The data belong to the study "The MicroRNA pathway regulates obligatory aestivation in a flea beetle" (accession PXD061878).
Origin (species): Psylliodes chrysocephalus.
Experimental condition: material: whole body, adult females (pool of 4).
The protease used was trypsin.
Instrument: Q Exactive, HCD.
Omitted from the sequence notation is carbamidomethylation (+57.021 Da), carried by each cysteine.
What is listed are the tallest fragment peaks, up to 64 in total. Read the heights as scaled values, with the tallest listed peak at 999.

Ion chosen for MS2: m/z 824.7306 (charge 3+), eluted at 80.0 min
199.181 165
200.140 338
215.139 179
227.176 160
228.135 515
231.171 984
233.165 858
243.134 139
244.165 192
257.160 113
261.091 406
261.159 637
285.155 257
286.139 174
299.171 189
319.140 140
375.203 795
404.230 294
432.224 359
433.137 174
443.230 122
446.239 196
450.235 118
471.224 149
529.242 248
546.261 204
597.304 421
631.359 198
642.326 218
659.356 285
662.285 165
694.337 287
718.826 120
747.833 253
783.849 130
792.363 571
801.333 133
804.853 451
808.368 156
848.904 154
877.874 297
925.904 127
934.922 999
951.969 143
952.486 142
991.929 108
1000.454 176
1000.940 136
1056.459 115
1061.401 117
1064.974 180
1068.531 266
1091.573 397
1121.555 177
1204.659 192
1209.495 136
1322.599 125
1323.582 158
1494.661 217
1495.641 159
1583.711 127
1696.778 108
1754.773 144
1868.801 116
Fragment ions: [(231.17, "y2"), (233.17, "a2"), (261.16, "b2"), (286.14, "IGD internal"), (375.20, "b3"), (433.14, "GDME internal"), (694.34, "PSQMHL internal"), (783.85, "b14-NH3++"), (792.36, "b14++"), (848.90, "b15++"), (934.92, "b17++"), (991.93, "b18-NH3++"), (1000.45, "b18++"), (1056.46, "b19-NH3++"), (1064.97, "b19++"), (1068.53, "b9"), (1583.71, "b14")]
Proposed sequence: FINPSQMHLPSDSEIGDMEIIV [0.90]
Formula: C108H170N26O36S2; Calculated monoisotopic mass: 2471.1712 Da; Bonds covered: 9 of 21; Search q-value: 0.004; Neutral mass: 2471.170 Da